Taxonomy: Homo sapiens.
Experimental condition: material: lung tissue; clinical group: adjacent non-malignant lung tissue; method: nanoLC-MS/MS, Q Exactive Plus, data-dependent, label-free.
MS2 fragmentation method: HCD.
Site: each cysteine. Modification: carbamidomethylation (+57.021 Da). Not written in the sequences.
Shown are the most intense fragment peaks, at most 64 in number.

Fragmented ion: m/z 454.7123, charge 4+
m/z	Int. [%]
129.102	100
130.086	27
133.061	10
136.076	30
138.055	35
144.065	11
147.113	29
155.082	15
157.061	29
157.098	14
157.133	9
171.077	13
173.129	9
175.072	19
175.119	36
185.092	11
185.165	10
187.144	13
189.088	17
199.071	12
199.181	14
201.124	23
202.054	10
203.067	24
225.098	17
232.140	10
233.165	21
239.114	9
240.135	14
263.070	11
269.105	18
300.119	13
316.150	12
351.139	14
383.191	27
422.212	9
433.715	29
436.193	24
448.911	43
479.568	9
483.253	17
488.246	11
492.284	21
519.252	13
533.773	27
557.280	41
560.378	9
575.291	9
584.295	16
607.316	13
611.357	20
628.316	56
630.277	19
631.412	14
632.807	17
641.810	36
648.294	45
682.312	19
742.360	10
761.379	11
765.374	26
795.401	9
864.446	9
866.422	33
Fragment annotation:
* 175.072 = a2
* 175.119 = y1
* 203.067 = b2
* 232.140 = y2
* 316.150 = b3
* 383.191 = y7++
* 433.715 = y8++
* 483.253 = y9++
* 533.773 = y10++
* 557.280 = y5
* 575.291 = y11-H2O++
* 584.295 = y11++
* 628.316 = y6
* 630.277 = b12++
* 632.807 = y12-H2O++
* 641.810 = y12++
* 765.374 = y7
* 866.422 = y8
Call: SDIAM[Oxidation]DTTVTHATSHGR (almost certain, 99%)
Modified residues: oxidation on M5; Elemental formula: C72H118N24O29S; Theoretical neutral mass: 1814.8217 Da; Explained intensity: 35%; Source protein: Basement membrane-specific heparan sulfate proteoglycan core protein (HSPG2, P98160); Neutral mass: 1814.820 Da